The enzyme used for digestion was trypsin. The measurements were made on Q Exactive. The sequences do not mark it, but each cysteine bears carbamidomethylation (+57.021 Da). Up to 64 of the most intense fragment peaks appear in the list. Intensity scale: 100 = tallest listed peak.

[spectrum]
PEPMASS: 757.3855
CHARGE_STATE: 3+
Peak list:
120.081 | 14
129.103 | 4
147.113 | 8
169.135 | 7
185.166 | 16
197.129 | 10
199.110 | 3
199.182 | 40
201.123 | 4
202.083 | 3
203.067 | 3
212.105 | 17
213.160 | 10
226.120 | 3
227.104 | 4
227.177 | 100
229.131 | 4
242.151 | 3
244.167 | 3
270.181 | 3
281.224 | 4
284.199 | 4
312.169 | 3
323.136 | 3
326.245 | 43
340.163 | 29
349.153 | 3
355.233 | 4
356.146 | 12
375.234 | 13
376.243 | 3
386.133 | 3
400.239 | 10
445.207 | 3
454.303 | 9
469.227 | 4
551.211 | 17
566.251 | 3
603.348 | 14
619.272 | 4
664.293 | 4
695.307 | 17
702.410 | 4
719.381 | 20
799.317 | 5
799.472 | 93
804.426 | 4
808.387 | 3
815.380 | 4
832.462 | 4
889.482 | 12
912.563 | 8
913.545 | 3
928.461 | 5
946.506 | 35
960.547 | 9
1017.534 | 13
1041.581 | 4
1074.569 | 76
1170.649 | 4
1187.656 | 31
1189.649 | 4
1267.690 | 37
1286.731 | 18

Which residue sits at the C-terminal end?
That is arginine (R).

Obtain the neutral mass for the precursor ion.
Evaluating 3 × (m/z − 1.00728) gives 2269.135 Da.

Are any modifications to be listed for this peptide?
None.

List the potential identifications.
SDSNFIPNQPEEIPVIDLSR
Estimated confidence: confident
Close rivals: none in contention

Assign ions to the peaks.
y7 799.47 | y11 1267.69 | internal-PNQ 340.16 | b5 551.21 | immonium F 120.08 | y5 603.35 | y3 375.23 | internal-PEE 356.15 | y7(2+) 400.24 | y8 912.56 | y6 702.41 | y9 1041.58 | y10 1170.65 | internal-PEEI 469.23 | b6 664.29 | internal-SNF 349.15 | b2 203.07 | b4-18 386.13

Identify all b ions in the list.
b2, b5 and b6.

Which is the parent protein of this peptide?
2-oxoglutarate (2OG) and Fe(II)-dependent oxygenase superfamily protein (2-OXOGLUTARATE, Q9LJ65), residues 16 to 35 (other genes whose proteins hold it: 2).

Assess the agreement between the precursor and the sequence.
Calculated m/z: 757.3815; error: +5.3 ppm.